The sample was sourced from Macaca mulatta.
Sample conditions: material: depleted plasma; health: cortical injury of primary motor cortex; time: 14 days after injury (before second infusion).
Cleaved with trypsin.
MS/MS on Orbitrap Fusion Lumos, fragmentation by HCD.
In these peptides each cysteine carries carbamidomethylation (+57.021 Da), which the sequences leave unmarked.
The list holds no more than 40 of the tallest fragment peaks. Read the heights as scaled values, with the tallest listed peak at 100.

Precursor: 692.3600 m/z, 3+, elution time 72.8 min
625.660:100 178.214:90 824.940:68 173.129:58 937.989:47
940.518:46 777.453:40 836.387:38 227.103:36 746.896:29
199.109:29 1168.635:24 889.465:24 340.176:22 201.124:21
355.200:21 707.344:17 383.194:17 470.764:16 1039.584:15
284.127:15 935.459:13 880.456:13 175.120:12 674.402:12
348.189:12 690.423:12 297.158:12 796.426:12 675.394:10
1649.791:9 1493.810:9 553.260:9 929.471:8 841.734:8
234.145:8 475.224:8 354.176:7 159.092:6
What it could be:
- SLPEGVAN(-17.03)GVEVYSTKINSK (0.70)
- something unlisted (0.30)
Measured neutral mass: 2074.058 Da
Identified fragments:
a2: 173.13
int PE-CO: 199.11
b2: 201.12
int PE: 227.10
y2: 234.15
int PEG: 284.13
y3: 348.19
int PEGV: 383.19
y8^2: 470.76
y18^3: 625.66
y6: 690.42
y14^2: 746.90
y7: 777.45
y15^2: 796.43
y16^2: 824.94
y17-H2O^2: 880.46
y17^2: 889.47
y18-NH3^2: 929.47
y18^2: 937.99
y8: 940.52
y9: 1039.58
y10: 1168.64